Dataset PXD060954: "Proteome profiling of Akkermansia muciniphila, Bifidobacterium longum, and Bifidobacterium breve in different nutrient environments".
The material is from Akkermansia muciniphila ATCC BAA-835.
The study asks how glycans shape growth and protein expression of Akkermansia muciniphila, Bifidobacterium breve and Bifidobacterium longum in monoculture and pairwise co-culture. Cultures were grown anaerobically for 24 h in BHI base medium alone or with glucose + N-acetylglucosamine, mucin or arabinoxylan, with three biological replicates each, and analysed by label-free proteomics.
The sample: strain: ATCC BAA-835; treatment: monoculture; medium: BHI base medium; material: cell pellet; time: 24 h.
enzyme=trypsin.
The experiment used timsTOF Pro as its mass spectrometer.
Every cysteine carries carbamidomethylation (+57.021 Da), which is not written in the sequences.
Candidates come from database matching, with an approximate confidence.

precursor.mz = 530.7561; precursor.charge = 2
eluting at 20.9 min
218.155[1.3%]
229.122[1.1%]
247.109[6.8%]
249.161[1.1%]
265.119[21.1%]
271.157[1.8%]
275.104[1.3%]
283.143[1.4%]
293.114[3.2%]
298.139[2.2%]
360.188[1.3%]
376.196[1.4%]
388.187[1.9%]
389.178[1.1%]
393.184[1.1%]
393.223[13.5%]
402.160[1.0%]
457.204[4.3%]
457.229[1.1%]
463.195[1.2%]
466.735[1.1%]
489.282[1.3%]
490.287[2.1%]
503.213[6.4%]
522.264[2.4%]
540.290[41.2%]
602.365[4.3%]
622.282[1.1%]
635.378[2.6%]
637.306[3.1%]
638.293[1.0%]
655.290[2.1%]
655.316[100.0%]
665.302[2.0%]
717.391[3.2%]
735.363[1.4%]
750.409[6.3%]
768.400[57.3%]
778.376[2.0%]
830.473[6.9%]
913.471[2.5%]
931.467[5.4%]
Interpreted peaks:
393.223,y3
540.290,y4
655.316,y5
768.400,y6
931.467,y7
293.114,b2
376.196,y3-NH3
637.306,y5-H2O
638.293,y5-NH3
457.229,y7-H2O^2+
275.104,b2-H2O
388.187,b3-H2O
503.213,b4-H2O
265.119,a2
Top hit: EYLDFFAR [near certain]
PTMs: none | Molecular formula: C51H69N11O14 | Calculated mass: 1059.5025 Da | Species: Akkermansia muciniphila | Residues the ladder does not order: F6-R8